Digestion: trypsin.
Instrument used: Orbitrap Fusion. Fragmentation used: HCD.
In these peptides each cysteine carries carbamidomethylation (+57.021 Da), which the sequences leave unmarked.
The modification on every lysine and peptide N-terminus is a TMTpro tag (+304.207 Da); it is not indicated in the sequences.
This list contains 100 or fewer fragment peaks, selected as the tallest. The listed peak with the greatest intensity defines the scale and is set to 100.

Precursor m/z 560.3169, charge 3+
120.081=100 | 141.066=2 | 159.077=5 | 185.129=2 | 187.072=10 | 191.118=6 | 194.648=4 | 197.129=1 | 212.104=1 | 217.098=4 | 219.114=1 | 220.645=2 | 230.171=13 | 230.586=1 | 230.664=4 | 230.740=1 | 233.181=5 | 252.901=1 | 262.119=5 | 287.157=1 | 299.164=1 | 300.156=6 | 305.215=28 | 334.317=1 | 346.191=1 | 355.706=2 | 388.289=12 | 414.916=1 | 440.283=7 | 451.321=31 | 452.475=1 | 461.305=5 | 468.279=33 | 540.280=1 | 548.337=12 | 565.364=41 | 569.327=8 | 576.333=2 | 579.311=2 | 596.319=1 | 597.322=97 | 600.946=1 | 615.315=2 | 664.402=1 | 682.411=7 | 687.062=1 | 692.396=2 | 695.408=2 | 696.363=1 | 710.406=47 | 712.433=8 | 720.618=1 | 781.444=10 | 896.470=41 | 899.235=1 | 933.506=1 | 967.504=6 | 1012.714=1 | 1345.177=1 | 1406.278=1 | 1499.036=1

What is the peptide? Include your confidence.
YELADAFNK (0.99)

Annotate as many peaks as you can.
451.321 (y1), 565.364 (y2), 712.433 (y3), 468.279 (b1), 597.322 (b2), 710.406 (b3), 781.444 (b4), 896.470 (b5), 967.504 (b6), 548.337 (y2-17), 695.408 (y3-17), 579.311 (b2-18), 692.396 (b3-18), 440.283 (a1), 569.327 (a2), 682.411 (a3), 159.077 (internal AD-28), 185.129 (internal LA), 187.072 (internal AD), 191.118 (internal AF-28), 219.114 (internal AF), 262.119 (internal FN), 300.156 (internal LAD), 120.081 (F immonium), 305.215 (intact tag)

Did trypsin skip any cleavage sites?
It has none.